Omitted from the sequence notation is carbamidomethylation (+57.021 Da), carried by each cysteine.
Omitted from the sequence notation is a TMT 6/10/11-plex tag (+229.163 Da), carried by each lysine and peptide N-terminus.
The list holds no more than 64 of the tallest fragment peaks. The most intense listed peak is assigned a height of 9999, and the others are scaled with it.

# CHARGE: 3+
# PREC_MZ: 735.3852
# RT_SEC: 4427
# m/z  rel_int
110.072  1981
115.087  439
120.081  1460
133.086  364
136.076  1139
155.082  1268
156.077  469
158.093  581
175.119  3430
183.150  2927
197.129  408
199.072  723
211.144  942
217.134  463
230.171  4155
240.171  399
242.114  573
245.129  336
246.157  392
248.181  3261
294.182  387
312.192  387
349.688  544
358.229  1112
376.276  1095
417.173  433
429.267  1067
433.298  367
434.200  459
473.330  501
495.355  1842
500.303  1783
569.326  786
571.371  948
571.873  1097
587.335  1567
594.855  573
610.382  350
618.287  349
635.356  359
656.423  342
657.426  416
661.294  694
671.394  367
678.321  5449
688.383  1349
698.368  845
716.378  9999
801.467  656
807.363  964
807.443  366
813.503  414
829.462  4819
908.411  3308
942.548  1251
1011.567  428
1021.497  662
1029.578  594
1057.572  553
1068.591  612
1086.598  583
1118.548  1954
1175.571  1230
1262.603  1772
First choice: QAASEILSGPITEPFSGDR [high, 99%]
Formula: C93[13C]4H155N24[15N]O33
Theoretical neutral mass: 2203.1324 Da
Error: +0.6 ppm
Observed mass: 2203.134 Da
Order not shown by the fragments: P14-F15, S16-D18
Peak assignments:
y1 175.119
y4 434.200
y6 678.321
y7 807.363
y8 908.411
y9 1021.497
y10 1118.548
y11 1175.571
y12 1262.603
b1 358.229
b2 429.267
b3 500.303
b4 587.335
b5 716.378
b6 829.462
b7 942.548
b8 1029.578
b9 1086.598
y1-NH3 158.093
y4-NH3 417.173
y6-NH3 661.294
b4-H2O 569.326
b5-H2O 698.368
b8-H2O 1011.567
b9-H2O 1068.591
a5 688.383
a6 801.467
internal-GP 155.082
internal-PI-CO 183.150
internal-PI 211.144
internal-PF-CO 217.134
internal-SGP 242.114
internal-PF 245.129
internal-PIT-H2O 294.182
internal-PIT 312.192
imm F 120.081
cleaved tag 230.171

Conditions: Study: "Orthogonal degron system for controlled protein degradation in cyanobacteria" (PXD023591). The biological source of the sample is Synechococcus elongatus PCC 7942 = FACHB-805. Recorded for this sample: strain: PCC 7942; method: TMT labelling, nanoLC-MS/MS Q Exactive HF-X, HCD DDA; mixed conditions: uninduced, 2 h induced, 4 h induced degron system (3 replicates each). The proteins underwent trypsin digestion.